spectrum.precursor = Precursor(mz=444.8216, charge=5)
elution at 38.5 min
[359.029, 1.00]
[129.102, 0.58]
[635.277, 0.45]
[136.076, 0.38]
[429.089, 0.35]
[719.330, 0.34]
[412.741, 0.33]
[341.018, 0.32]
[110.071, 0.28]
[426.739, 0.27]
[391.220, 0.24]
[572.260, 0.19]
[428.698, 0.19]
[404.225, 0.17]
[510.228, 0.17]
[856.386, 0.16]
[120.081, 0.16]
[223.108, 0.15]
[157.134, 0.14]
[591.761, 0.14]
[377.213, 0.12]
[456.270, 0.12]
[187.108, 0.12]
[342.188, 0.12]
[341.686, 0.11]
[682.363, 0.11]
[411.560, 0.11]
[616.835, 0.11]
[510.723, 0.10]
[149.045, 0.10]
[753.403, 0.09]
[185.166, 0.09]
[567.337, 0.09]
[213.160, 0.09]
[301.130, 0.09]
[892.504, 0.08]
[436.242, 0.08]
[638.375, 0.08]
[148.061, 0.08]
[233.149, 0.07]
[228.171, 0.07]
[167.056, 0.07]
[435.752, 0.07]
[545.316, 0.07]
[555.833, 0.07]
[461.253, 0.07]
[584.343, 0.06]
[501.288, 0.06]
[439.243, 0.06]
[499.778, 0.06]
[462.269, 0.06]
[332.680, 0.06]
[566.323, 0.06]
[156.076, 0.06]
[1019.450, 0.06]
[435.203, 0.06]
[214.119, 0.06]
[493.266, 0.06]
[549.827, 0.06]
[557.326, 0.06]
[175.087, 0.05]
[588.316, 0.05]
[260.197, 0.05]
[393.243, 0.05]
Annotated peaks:
y1 148.061
y3 435.203
y4 572.260
y5 719.330
y6 856.386
y6^2 428.698
y7 1019.450
y7^2 510.228
y8^2 591.761
y9^2 635.277
b3 342.188
b4 439.243
b5 567.337
b6 682.363
b6^2 341.686
b7^2 391.220
b8^2 426.739
b6-H2O^2 332.680
Imm-H 110.071
Imm-F 120.081
Imm-Y 136.076
Candidates, best first: {"ARNPKDVAVSYYHFHRME": "almost certain, 99%"}
Elemental formula: C99H146N30O27S
Precursor error: +1.0 ppm
Backbone bonds with an ion: 14 of 17
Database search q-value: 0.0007
Species: Homo sapiens
Observed mass: 2219.072 Da

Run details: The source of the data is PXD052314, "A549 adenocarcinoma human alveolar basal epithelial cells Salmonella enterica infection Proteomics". The study's record names Escherichia coli and Homo sapiens. The peptides went into the measurement without being digested by a protease. The measurements used Orbitrap Exploris 480 as the mass spectrometer and HCD for fragmentation.